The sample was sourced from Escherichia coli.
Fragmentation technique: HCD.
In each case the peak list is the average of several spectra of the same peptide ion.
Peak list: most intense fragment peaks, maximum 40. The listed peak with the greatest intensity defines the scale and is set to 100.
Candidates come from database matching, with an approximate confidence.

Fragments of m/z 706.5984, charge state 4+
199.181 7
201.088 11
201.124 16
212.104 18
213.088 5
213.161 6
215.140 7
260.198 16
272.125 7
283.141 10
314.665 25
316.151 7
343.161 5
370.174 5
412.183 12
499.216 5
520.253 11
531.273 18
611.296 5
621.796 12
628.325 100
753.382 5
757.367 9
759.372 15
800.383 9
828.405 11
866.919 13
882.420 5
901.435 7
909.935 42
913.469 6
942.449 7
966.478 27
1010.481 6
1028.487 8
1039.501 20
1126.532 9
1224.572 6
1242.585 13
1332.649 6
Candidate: EALEKAEEAGVDLVEISPN[+0.9840]AEPPVC[+57.0215]R, 0.90
Chemical formula: C120H195N31O45S; Calculated mass: 2822.3644 Da; Bonds covered: 7 of 25; Protein match: Translation initiation factor IF-3 (infC, P0A707); Position in protein: 41-66
Explained peaks: y5 (628.325), y5++ (314.665), y4 (531.273), int. IS (201.124), b12 (1242.585), b12++ (621.796), y7 (828.405), b2 (201.088), y6 (757.367), b10 (1028.487), int. GVD (272.125), b12-H2O (1224.572), b10-H2O (1010.481), int. LV (213.161), b7-H2O (753.382), b8-H2O (882.420), y5-NH3 (611.296), int. AGVD (343.161), int. PN[+0.9840] (213.088)